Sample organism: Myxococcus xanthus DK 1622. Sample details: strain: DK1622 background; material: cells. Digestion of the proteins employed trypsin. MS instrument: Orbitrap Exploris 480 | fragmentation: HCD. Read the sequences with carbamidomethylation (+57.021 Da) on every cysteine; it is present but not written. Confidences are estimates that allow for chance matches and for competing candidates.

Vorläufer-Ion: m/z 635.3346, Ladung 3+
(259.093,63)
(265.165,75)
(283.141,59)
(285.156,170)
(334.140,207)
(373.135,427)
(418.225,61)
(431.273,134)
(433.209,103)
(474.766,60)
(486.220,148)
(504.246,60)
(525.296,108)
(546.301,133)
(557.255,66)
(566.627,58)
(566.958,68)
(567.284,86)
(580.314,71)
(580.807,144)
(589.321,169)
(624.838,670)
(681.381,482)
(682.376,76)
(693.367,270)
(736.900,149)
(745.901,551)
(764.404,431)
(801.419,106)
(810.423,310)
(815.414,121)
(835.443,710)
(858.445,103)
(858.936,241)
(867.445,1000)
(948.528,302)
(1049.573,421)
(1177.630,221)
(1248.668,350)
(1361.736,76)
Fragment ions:
431.273: y3
546.301: y4
693.367: y5
764.404: y6
835.443: y7
418.225: y7^2
948.528: y8
474.766: y8^2
1049.573: y9
525.296: y9^2
1177.630: y10
589.321: y10^2
1248.668: y11
624.838: y11^2
681.381: y12^2
745.901: y13^2
810.423: y14^2
867.445: y15^2
285.156: b3
580.314: y10-H2O^2
580.807: y10-NH3^2
736.900: y13-H2O^2
801.419: y14-H2O^2
858.445: y15-H2O^2
858.936: y15-NH3^2
259.093: internal EE
334.140: internal AFD
373.135: internal NEE
486.220: internal NEEI
Best candidate: AVNEEIAQTLAAFDQKR
How sure: 0.99
Calculated mass: 1902.9799 Da
Precursor error: +1.1 ppm
Explained intensity: 91%
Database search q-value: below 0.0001
From protein: adenosine deaminase (add, Q1DC52)
Protein positions: 332-348
Order not shown by the fragments: A1-V2, Q15-R17